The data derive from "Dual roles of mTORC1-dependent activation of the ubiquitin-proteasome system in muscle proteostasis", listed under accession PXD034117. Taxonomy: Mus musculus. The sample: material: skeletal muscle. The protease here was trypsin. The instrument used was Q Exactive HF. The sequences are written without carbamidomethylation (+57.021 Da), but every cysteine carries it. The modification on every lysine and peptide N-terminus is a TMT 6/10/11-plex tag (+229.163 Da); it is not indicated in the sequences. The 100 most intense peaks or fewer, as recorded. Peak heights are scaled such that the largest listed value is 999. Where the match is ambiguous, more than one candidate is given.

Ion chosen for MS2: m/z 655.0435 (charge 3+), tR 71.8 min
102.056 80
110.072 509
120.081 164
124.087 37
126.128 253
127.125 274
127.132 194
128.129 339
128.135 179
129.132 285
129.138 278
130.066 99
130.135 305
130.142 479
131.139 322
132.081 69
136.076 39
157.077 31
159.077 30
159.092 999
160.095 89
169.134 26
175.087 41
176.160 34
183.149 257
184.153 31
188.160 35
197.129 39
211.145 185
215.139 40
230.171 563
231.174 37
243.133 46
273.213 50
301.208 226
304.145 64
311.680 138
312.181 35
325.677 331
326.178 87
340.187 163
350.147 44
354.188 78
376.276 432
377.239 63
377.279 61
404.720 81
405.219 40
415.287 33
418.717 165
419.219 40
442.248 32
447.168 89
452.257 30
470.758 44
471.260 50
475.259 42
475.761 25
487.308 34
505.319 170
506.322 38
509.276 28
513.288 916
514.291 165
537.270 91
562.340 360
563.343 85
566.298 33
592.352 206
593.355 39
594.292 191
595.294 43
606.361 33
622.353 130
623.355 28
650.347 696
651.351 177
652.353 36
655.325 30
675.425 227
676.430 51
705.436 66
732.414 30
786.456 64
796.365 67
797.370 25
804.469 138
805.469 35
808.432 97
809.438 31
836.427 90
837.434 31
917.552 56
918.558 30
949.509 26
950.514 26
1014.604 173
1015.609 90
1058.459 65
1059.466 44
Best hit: APDHWLPLEIGEK
Probability correct: 99%
Formula: C86[13C]8H145N19[15N]2O24; Monoisotopic mass: 1962.0980 Da; Explained intensity: 83%; Backbone bonds with an ion: 11 of 12; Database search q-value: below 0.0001; Taxon: Mus musculus; Precursor neutral mass: 1962.109 Da; Residues the ladder does not order: P2-D3
Assigned peaks: 102.056 Imm-E; 110.072 Imm-H; 126.128 reporter; 127.125 reporter; 127.132 reporter; 128.129 reporter; 128.135 reporter; 129.132 reporter; 129.138 reporter; 130.135 reporter; 130.142 reporter; 131.139 reporter; 159.092 Imm-W; 160.095 Imm-W M+1; 183.149 internal LP-CO; 184.153 internal LP-CO M+1; 211.145 internal LP; 215.139 internal LE-CO; 230.171 whole tag; 231.174 whole tag M+1; 243.133 internal LE; 273.213 a1; 301.208 b1; 325.677 b4^2; 326.178 b4^2 M+1; 340.187 internal PLE; 350.147 internal PDH; 376.276 y1; 377.279 y1 M+1; 418.717 b5^2; 419.219 b5^2 M+1; 475.259 b6^2; 475.761 b6^2 M+1; 487.308 y2-H2O; 505.319 y2; 506.322 y2 M+1; 513.288 b3; 514.291 b3 M+1; 562.340 y3; 563.343 y3 M+1; 622.353 a4; 623.355 a4 M+1; 650.347 b4; 651.351 b4 M+1; 652.353 b4 M+2; 675.425 y4; 676.430 y4 M+1; 786.456 y5-H2O; 804.469 y5; 805.469 y5 M+1; 808.432 a5; 809.438 a5 M+1; 836.427 b5; 837.434 b5 M+1; 917.552 y6; 918.558 y6 M+1; 949.509 b6; 950.514 b6 M+1; 1014.604 y7; 1015.609 y7 M+1